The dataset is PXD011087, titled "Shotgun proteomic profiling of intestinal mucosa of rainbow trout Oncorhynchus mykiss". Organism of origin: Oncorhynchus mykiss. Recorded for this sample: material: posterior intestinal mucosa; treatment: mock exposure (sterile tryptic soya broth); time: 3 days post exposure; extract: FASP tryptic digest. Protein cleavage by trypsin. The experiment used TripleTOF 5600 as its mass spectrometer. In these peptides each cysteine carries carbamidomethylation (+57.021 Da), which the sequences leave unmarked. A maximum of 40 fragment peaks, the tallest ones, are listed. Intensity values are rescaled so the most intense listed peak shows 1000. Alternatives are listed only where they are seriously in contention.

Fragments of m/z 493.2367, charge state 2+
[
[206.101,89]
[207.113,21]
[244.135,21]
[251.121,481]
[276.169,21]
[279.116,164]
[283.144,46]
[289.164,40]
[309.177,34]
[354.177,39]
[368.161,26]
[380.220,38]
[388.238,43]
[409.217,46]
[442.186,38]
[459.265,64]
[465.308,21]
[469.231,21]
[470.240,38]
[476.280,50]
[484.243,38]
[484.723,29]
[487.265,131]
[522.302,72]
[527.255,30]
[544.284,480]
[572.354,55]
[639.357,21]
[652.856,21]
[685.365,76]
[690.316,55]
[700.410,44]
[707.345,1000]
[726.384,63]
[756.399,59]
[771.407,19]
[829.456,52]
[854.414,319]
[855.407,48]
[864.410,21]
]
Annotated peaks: {"y_4++": 244.14, "a_2": 251.12, "y_2": 276.17, "b_2": 279.12, "y_6++": 354.18, "FYG internal": 368.16, "b_3": 442.19, "y_4-NH3": 470.24, "precursor-NH3++": 484.72, "y_4": 487.27, "y_5-NH3": 527.26, "y_5": 544.28, "y_6-NH3": 690.32, "y_6": 707.35, "y_7": 854.41}
Proposed sequence: MFYGPNTR
Reliability: 90%
PTMs: none
Calculated mass: 984.4487 Da
Error: +10.2 ppm
Cleavages seen: 5 of 7
Measured neutral mass: 984.459 Da
Stretches of unproven order: P5-N6, T7-R8